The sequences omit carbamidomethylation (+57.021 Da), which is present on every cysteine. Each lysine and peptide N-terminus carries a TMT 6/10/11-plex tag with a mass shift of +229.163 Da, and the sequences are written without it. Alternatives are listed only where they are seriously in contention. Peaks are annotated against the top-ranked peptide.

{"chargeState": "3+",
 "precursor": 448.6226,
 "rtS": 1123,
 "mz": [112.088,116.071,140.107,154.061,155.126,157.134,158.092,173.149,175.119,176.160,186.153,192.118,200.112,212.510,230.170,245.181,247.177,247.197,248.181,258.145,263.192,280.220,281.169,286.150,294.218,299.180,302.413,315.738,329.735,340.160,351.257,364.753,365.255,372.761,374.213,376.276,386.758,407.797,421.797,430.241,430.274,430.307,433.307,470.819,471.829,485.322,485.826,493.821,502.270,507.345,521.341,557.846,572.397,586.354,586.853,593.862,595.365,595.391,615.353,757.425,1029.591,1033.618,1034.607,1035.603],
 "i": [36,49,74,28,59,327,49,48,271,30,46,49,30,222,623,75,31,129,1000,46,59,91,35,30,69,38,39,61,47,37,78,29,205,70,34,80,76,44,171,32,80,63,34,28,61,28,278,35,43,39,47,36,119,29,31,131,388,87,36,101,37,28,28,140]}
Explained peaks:
112.088  imm. R-NH3
158.092  y1-NH3
175.119  y1
230.170  whole tag
286.150  y2-NH3
294.218  b1++
329.735  b2++
365.255  b3++
374.213  y3
421.797  b4++
485.826  b5++
502.270  y4
521.341  b6++
615.353  y5
757.425  y7
Hits: {"KAALQAQR": "99%"}
Monoisotopic mass: 1342.8451 Da
Mass error: +0.7 ppm
Explained intensity: 32%
Cleavages seen: 7 of 7
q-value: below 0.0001
Protein: Large ribosomal subunit protein bL32 (rpmF, Q31PJ2)
Protein's organism: Synechococcus elongatus
Precursor neutral mass: 1342.846 Da
Stretches of unproven order: none

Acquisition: Sample from Synechococcus elongatus PCC 7942 = FACHB-805. Acetone precipitation, TFE-assisted reduction/alkylation, trypsin/LysC digestion, C18 StageTip cleanup, TMT labelling and pooling; nanoLC C18 125-min gradient on Q Exactive HF-X, top-15 HCD DDA. The peptides come from proteins digested with trypsin.